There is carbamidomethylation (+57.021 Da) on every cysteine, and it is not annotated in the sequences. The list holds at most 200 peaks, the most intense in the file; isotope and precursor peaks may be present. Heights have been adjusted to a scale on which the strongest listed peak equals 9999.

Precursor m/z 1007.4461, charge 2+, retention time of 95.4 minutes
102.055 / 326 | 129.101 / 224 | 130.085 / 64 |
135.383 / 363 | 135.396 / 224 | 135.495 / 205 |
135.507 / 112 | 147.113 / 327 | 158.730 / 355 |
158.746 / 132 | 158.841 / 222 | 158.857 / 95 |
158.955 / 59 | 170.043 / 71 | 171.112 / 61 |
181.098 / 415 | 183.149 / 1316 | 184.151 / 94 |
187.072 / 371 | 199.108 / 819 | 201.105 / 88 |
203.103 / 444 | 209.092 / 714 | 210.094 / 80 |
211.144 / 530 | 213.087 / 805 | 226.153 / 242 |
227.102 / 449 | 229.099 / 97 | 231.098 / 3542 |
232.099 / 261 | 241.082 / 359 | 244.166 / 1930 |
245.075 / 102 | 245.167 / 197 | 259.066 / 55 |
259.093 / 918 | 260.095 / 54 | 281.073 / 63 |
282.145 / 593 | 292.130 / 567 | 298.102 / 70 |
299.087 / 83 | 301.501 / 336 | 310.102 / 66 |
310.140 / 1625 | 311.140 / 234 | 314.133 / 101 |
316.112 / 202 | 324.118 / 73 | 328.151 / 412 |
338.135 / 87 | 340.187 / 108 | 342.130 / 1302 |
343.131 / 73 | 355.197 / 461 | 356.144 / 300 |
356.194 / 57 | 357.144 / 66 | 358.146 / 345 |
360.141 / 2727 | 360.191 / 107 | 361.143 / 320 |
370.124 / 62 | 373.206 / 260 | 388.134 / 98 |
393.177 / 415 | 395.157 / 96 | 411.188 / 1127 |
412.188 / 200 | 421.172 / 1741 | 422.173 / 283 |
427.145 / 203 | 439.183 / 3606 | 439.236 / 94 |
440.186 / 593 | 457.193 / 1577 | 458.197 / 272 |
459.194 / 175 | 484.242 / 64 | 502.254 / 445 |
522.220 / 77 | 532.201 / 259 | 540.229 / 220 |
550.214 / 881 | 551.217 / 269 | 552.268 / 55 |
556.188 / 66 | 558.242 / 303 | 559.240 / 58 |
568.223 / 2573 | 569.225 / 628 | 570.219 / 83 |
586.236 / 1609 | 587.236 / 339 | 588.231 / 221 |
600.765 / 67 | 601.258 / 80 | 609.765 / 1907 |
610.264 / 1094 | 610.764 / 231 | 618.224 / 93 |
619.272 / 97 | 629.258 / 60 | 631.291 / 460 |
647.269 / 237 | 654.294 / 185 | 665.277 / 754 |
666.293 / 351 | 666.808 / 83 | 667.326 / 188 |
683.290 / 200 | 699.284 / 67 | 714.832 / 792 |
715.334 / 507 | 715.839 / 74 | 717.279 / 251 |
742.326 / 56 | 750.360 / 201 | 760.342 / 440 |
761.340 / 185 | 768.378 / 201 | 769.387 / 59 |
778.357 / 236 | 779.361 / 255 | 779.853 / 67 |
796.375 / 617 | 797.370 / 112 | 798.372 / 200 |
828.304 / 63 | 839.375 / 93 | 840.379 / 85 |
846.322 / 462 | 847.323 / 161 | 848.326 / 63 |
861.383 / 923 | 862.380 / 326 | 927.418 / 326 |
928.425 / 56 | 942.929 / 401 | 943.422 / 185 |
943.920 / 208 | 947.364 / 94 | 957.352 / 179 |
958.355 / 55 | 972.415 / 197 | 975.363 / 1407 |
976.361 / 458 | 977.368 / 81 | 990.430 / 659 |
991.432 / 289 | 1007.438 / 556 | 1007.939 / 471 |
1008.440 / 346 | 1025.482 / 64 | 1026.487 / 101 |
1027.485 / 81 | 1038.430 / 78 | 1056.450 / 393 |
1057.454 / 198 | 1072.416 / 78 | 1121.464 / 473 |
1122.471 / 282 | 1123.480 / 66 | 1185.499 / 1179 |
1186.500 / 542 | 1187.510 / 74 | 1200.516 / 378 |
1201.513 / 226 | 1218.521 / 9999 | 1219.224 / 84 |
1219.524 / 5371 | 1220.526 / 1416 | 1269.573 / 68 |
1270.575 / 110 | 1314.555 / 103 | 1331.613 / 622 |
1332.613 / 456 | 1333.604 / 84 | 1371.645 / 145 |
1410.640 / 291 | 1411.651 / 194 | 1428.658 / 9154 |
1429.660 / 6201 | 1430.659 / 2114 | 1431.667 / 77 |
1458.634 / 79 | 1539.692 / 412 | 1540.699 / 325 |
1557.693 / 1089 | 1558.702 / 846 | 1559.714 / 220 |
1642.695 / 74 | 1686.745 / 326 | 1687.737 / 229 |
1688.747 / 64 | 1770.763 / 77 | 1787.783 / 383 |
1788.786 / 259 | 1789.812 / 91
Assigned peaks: 147.113 [y1 +K], 244.166 [y2 +P], 373.206 [y3 +E], 502.254 [y4 +E], 631.291 [y5 +E], 760.342 [y6 +E], 861.383 [y7 +T], 990.430 [y8 +E], 1121.464 [y9 +M], 1218.521 [y10 +P], 609.765 [y10 2+], 1331.613 [y11 +L], 1428.658 [y12 +P], 714.832 [y12 2+], 1557.693 [y13 +E], 779.361 [y13 2+], 1686.745 [y14 +E], 1787.783 [y15 +T], 942.929 [y16 2+ +P], 227.102 [b2 +EP], 328.151 [b3 +T], 457.193 [b4 +E], 586.236 [b5 +E], 683.290 [b6 +P], 796.375 [b7 +L], 129.101 [y1-H2O], 130.085 [y1-NH3], 226.153 [y2-H2O], 355.197 [y3-H2O], 484.242 [y4-H2O], 742.326 [y6-H2O], 972.415 [y8-H2O], 1200.516 [y10-H2O], 600.765 [y10-H2O 2+], 601.258 [y10-NH3 2+], 1410.640 [y12-H2O], 1539.692 [y13-H2O], 209.092 [b2-H2O], 310.140 [b3-H2O], 439.183 [b4-H2O], 568.223 [b5-H2O], 665.277 [b6-H2O], 778.357 [b7-H2O], 102.055 [a1], 199.108 [a2], 558.242 [a5], 768.378 [a7], 183.149 [internal PL-CO], 201.105 [internal PM-CO], 203.103 [internal TE-CO], 211.144 [internal PL], 213.087 [internal TE-H2O], 229.099 [internal PM], 231.098 [internal TE], 241.082 [internal EE-H2O], 259.093 [internal EE], 338.135 [internal EEP-H2O], 340.187 [internal EPL], 342.130 [internal TEE-H2O], 356.144 [internal EEP], 358.146 [internal PME], 360.141 [internal TEE], 370.124 [internal EEE-H2O], 388.134 [internal EEE], 439.236 [internal PLPM], 459.194 [internal PMET], 588.231 [internal PMETE], 667.326 [internal PTEEPL], 717.279 [internal PMETEE], 184.151 [internal PL-CO 13C], 210.094 [b2-H2O 13C], 232.099 [internal TE 13C], 245.167 [y2 13C], 260.095 [internal EE 13C], 311.140 [b3-H2O 13C], 343.131 [internal TEE-H2O 13C], 357.144 [internal EEP 13C], 361.143 [internal TEE 13C], 440.186 [b4-H2O 13C], 458.197 [b4 13C], 559.240 [a5 13C], 569.225 [b5-H2O 13C], 587.236 [b5 13C], 610.264 [y10 2+ 13C], 610.764 [y10 2+ 13C2], 715.334 [y12 2+ 13C], 715.839 [y12 2+ 13C2], 761.340 [y6 13C], 769.387 [a7 13C], 862.380 [y7 13C], 943.422 [y16 2+ 13C], 943.920 [y16 2+ 13C2], 991.432 [y8 13C], 1122.471 [y9 13C], 1123.480 [y9 13C2], 1201.513 [y10-H2O 13C], 1219.524 [y10 13C], 1220.526 [y10 13C2], 1332.613 [y11 13C], 1411.651 [y12-H2O 13C], 1429.660 [y12 13C], 1430.659 [y12 13C2], 1431.667 [y12 13C3], 1540.699 [y13-H2O 13C], 1558.702 [y13 13C], 1559.714 [y13 13C2], 1687.737 [y14 13C], 1688.747 [y14 13C2], 1788.786 [y15 13C]
Proposed sequence: EPTEEPLPMETEEEEPK - 0.99
Modified residues: none; Elemental formula: C85H132N18O36S; Precursor mass error: +0.2 ppm; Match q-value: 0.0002; Protein match: Transcription elongation regulator 1 (TCERG1, A0A8V0YLI3); Protein positions: 394-410; Protein's organism: Gallus gallus; Order not fixed by the main ion series: none

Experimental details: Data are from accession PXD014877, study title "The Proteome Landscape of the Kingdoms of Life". Sample details: organism: Gallus gallus; fraction: high-pH fraction 7. The enzyme used for digestion was trypsin. Instrument: Q Exactive; fragmentation: HCD.